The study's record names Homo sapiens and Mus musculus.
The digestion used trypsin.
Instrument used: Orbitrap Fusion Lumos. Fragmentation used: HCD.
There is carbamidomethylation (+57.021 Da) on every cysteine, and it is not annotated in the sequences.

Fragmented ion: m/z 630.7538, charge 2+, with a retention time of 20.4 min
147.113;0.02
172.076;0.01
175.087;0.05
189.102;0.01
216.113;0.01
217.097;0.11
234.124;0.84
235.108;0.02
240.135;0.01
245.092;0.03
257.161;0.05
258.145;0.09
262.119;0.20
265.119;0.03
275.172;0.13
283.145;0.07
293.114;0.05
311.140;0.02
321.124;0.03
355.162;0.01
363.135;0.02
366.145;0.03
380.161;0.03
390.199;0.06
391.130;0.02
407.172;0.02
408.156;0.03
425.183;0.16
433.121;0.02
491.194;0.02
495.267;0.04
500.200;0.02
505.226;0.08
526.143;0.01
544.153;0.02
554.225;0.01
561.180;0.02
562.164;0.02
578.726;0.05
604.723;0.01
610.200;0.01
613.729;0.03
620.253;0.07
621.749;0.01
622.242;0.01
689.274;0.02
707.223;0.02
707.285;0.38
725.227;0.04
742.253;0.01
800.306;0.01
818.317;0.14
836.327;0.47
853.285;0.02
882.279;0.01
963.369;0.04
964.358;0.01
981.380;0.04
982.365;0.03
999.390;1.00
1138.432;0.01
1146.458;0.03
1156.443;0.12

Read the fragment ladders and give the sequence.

The neutral mass of the precursor (m/z 630.7538, 2+) is 1259.493 Da.

From the C-terminus, the y series, with water plus one proton (19.018) as its origin:
y1 147.113: +128.095 = K
y2 275.172: +128.059 = Q
y3 390.199: +115.027 = D
y4 505.226: +115.027 = D
y5 620.253: +115.027 = D
y6 707.285: +87.032 = S
y7 836.327: +129.042 = E
y8 999.390: +163.063 = Y
y9 1146.458: +147.068 = F
Delta (MH+ - last y): 114.04 = N

b series | from N-terminus | start H+ (1.007):
b2 262.119: +261.112 = a mass that would fit F + N
b3 425.183: +163.064 = Y
b4 554.225: +129.042 = E

Matched peptide: NFYESDDDQK. Calculated mass: 1259.494 Da.

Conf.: confident
Interpreted peaks:
mz,ion
147.113,y1
234.124,a2
245.092,b2-NH3
257.161,y2-H2O
258.145,y2-NH3
262.119,b2
265.119,int(YE-CO)
275.172,y2
283.145,int(FY-CO)
293.114,int(YE)
311.140,int(FY)
390.199,y3
407.172,b3-H2O
408.156,b3-NH3
425.183,b3
433.121,int(SDDD)
491.194,y8-H2O(2+)
500.200,y8(2+)
505.226,y4
554.225,b4
620.253,y5
621.749,p-H2O(2+)
622.242,p-NH3(2+)
689.274,y6-H2O
707.285,y6
818.317,y7-H2O
836.327,y7
981.380,y8-H2O
982.365,y8-NH3
999.390,y8
1146.458,y9